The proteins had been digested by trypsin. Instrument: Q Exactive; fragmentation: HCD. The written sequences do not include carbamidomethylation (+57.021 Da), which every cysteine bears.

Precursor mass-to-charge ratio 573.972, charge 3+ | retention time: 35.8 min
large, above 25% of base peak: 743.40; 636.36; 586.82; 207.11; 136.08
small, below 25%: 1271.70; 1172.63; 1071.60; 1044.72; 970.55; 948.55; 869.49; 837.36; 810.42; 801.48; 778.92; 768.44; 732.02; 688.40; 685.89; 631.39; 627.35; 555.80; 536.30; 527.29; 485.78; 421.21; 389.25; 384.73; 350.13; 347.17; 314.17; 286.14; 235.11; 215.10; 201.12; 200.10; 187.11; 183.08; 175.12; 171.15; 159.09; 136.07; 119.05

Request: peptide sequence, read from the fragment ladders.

The precursor m/z of 573.972 at charge 3+ translates to a neutral mass of 1718.894 Da.

y ladder, starting at 19.018 for water plus a proton, read from the C-terminus:
y1 175.12: +156.10 = R
y3 389.25: +214.13 = a gap that could be L/I + T
y? 631.39: +242.14 = a gap that could be E + L/I, or K + N
y? 768.44: +137.05 = H
y? 869.49: +101.05 = T
y? 970.55: +101.06 = T
y? 1071.60: +101.05 = T
y? 1172.63: +101.03 = T
y? 1271.70: +99.07 = V
The last y ion falls 448.20 short of MH+, which corresponds to unidentified residues

Series: b; read from: N-terminus; start: a proton (1.007):
b2 235.11: +234.10 = a gap that could be A + Y, or F + S, or H + P
b3 350.13: +115.02 = D

Across the two ladders, b 350.13 to the complement of y 1271.70: 99.08 = V

Reading, N- to C-terminus: {234.10}DVVTTTTH{242.14}{214.13}R (unresolved stretches are given as masses).

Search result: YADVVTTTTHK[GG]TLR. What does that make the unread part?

234.10 Da is YA, whose residues add up to 234.100.
242.14 Da is K[GG], whose residues add up to 242.138.
214.13 Da is TL, whose residues add up to 214.132.
Whole peptide: calculated 1718.895 Da, measured 1718.894.

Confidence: high, 99%
Peak identities:
136.08 → Y immonium
207.11 → a2
586.82 → y9++
743.40 → y12++
636.36 → y10++
350.13 → b3
235.11 → b2
1172.63 → y9
215.10 → internal-DV
1071.60 → y8
536.30 → y8++
778.92 → y13++
187.11 → internal-DV-CO
768.44 → y5
970.55 → y7
286.14 → internal-ADV
869.49 → y6
631.39 → y4
685.89 → y11++
389.25 → y3
314.17 → internal-DVV
201.12 → internal-VT
627.35 → y10-H2O++
384.73 → y5++
1271.70 → y10
175.12 → y1
485.78 → y7++
527.29 → y8-H2O++